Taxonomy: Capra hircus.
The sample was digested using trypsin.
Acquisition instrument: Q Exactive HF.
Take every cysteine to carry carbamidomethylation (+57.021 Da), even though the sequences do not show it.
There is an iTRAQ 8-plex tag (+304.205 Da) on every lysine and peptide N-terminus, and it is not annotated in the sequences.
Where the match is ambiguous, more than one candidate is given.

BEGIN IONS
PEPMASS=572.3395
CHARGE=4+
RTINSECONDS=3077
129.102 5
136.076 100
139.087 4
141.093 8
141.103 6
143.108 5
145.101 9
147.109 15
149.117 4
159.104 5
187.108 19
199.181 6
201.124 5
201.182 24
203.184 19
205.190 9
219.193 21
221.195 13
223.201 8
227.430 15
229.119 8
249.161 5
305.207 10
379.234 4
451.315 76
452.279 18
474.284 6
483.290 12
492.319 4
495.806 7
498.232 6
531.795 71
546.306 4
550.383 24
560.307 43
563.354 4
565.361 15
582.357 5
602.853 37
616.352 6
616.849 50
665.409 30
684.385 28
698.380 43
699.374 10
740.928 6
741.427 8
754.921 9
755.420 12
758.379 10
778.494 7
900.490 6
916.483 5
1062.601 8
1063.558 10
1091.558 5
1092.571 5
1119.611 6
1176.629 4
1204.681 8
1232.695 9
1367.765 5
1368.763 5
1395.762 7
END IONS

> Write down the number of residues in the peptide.
Peptide length = 14 residues.

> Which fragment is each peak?
136.076 is imm Y, 201.124 is ID-CO internal, 229.119 is ID internal, 451.315 is y1, 452.279 is b1, 474.284 is b5^2+, 498.232 is PREN[Deamidated] internal, 531.795 is b6^2+, 550.383 is y2, 560.307 is b7^2+, 565.361 is b2, 616.849 is b8^2+, 665.409 is y3, 698.380 is b9^2+, 754.921 is b10^2+, 755.420 is b10^2+ isotope, 778.494 is y4, 1062.601 is b6, 1119.611 is b7, 1232.695 is b8, 1367.765 is a9, 1368.763 is a9 isotope, 1395.762 is b9

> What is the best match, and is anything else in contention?
FIPREN[Deamidated]GIYLIDVK (0.98)

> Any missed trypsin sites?
1 missed, following R4.